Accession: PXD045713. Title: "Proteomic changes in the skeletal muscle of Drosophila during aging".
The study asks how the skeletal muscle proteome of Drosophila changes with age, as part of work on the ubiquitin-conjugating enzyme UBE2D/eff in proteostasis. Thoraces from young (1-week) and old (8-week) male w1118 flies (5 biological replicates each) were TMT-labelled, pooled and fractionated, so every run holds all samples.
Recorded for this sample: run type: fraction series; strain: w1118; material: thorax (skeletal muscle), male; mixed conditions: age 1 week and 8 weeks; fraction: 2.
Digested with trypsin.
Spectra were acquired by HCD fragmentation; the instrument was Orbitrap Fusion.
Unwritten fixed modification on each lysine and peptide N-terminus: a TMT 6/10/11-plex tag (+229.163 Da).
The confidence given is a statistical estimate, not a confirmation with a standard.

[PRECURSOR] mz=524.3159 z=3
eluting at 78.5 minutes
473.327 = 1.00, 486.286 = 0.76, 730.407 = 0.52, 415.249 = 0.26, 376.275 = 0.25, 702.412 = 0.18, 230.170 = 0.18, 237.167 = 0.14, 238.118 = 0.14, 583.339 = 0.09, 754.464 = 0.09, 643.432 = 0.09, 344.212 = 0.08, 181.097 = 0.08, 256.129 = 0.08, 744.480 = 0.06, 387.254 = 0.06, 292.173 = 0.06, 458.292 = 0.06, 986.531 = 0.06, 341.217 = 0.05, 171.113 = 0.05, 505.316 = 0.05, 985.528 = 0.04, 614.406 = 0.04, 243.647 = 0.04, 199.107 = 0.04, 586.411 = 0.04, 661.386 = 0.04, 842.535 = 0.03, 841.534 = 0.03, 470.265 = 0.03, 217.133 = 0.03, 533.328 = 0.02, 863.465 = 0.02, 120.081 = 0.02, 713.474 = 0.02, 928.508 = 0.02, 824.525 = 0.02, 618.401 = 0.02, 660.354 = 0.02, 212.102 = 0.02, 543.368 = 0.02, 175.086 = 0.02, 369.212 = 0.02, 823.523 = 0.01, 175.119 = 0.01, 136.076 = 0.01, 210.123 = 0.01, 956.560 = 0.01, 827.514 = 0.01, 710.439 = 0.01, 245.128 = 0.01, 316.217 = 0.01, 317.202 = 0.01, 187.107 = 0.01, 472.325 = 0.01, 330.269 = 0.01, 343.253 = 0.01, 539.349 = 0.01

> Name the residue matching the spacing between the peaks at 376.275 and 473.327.
The spacing comes out at 97.052. That corresponds to proline (P), residue mass 97.053.

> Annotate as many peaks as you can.
y1 +K (376.275) | y2 +P (473.327) | y2 2+ (237.167) | y3 +L (586.411) | y4 +G (643.432) | y5 +T (744.480) | y6 +P (841.534) | b1 +N (344.212) | b2 +A (415.249) | b3 +A (486.286) | b4 +P (583.339) | b5 +F (730.407) | b7 +PT (928.508) | b8 +G (985.528) | y6-H2O (823.523) | a1 (316.217) | a2 (387.254) | a3 (458.292) | a5 (702.412) | internal-GL (171.113) | internal-PT-H2O (181.097) | internal-PT (199.107) | internal-PF-CO (217.133) | internal-PTG-H2O (238.118) | internal-PF (245.128) | internal-PTG (256.129) | internal-PTGL (369.212) | imm F (120.081) | intact tag (230.170)

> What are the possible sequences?
* NAAPFPTGLPK, 0.99

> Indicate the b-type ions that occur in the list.
b1, b2, b3, b4, b5, b7 and b8.